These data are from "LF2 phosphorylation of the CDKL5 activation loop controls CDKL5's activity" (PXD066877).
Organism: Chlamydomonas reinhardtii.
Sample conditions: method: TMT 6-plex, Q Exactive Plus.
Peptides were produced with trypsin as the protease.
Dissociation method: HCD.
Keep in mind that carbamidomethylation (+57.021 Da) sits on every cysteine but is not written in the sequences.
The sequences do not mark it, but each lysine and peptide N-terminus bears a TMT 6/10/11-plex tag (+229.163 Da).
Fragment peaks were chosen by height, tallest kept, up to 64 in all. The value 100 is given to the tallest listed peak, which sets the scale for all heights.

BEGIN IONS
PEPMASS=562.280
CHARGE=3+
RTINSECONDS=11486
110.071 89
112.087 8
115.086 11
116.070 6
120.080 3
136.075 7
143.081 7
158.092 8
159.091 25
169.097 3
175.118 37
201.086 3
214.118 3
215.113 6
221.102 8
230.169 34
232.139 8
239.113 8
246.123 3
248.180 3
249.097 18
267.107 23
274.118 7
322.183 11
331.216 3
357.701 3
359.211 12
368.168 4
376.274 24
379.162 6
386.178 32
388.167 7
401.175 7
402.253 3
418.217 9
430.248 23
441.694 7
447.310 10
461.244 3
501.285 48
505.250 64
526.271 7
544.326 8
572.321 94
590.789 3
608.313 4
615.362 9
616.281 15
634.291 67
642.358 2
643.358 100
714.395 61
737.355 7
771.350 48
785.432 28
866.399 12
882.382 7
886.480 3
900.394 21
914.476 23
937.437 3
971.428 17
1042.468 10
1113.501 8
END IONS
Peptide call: EAAAAAAEHESWGR [99%]
PTMs: only the fixed ones; Theoretical neutral mass: 1683.8168 Da; Intensity explained: 89%; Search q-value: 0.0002; Taxon: Chlamydomonas reinhardtii
Peak identities: 175.118 -> y1; 232.139 -> y2; 418.217 -> y3; 505.250 -> y4; 634.291 -> y5; 771.350 -> y6; 386.178 -> y6++; 900.394 -> y7; 971.428 -> y8; 1042.468 -> y9; 1113.501 -> y10; 359.211 -> b1; 430.248 -> b2; 501.285 -> b3; 572.321 -> b4; 643.358 -> b5; 714.395 -> b6; 785.432 -> b7; 914.476 -> b8; 526.271 -> b9++; 590.789 -> b10++; 158.092 -> y1-NH3; 215.113 -> y2-NH3; 616.281 -> y5-H2O; 882.382 -> y7-H2O; 441.694 -> y7-H2O++; 331.216 -> a1; 402.253 -> a2; 544.326 -> a4; 615.362 -> a5; 886.480 -> a8; 115.086 -> int. AA-CO; 143.081 -> int. AA; 201.086 -> int. AE; 214.118 -> int. AAA; 239.113 -> int. EH-CO; 246.123 -> int. SW-CO; 249.097 -> int. EH-H2O; 267.107 -> int. EH; 274.118 -> int. SW; 110.071 -> imm(H); 112.087 -> imm(R-NH3); 159.091 -> imm(W); 230.169 -> whole tag